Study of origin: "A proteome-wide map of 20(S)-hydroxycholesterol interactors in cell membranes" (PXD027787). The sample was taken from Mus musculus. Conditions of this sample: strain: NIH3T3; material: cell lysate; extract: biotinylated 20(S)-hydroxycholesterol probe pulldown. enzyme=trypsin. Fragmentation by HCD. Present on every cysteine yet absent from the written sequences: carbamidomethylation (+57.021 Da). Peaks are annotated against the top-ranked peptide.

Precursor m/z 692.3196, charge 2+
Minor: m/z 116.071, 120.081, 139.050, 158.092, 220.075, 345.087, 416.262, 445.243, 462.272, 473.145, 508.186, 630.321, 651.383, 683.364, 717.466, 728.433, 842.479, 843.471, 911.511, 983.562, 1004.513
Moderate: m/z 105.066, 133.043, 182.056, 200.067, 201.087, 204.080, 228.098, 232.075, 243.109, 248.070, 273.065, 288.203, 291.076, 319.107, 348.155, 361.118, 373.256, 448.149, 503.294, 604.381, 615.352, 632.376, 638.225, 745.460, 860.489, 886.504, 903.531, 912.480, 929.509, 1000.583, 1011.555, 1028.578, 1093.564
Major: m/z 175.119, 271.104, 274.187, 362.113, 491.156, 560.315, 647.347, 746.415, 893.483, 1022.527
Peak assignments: 120.081 [imm F] | 133.043 [imm C(cam)] | 158.092 [y1-17] | 175.119 [y1] | 201.087 [AE internal] | 204.080 [CA-28 internal] | 232.075 [CA internal] | 273.065 [b2-18] | 288.203 [y2] | 291.076 [b2] | 348.155 [AEF internal] | 361.118 [CAE internal] | 362.113 [b3] | 416.262 [y3] | 473.145 [b4-18] | 491.156 [b4] | 503.294 [y4] | 508.186 [CAEF internal] | 560.315 [y5] | 630.321 [y6-17] | 638.225 [b5] | 647.347 [y6] | 746.415 [y7] | 893.483 [y8] | 1004.513 [y9-18] | 1022.527 [y9] | 1093.564 [y10]
Best hit: (carb)-SCAEFVSGSQLR (probable, 90%)
Calculated monoisotopic mass: 1382.6249 Da
Explained intensity: 63%
Bonds covered: 10 of 11
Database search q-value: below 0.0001
Source protein: ATP synthase peripheral stalk subunit d, mitochondrial (Atp5pd, Q9DCX2)
Location: 100-111
Species: Mus musculus
Order taken from the database: S1-C2